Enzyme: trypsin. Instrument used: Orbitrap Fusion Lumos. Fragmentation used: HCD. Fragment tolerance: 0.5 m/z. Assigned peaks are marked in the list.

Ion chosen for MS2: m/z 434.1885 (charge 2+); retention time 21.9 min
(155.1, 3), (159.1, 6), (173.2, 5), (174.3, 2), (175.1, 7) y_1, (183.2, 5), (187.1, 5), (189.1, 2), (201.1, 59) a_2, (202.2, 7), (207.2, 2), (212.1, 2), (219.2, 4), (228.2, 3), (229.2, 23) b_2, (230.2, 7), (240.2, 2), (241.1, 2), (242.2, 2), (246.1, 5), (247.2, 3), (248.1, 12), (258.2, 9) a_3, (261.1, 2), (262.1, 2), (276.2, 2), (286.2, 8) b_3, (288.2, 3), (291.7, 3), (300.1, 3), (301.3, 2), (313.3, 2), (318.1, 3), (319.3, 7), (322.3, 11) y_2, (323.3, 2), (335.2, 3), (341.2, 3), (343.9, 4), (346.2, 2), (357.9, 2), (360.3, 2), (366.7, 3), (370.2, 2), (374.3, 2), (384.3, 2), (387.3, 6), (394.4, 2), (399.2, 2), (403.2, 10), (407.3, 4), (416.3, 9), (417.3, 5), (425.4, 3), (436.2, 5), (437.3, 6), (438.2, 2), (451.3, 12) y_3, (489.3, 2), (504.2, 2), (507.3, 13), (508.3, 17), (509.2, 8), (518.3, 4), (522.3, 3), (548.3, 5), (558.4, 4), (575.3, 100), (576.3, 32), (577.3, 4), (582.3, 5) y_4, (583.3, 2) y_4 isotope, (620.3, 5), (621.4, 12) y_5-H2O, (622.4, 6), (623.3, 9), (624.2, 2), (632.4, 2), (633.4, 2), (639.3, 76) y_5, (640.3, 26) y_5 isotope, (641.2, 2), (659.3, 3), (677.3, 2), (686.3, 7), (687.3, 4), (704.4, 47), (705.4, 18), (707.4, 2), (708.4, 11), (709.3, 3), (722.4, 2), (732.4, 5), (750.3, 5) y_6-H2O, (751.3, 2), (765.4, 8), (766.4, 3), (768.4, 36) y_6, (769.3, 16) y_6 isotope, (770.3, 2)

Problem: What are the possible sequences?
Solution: VEGMEM[Oxidation]R (secure)

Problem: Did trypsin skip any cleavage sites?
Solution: No site was missed.

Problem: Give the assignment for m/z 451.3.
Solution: You are looking at y_3 at m/z 451.3, which corresponds to the last 3 residues (EMR), charge 1+.

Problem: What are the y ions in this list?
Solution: y1, y2, y3, y4, y5 and y6.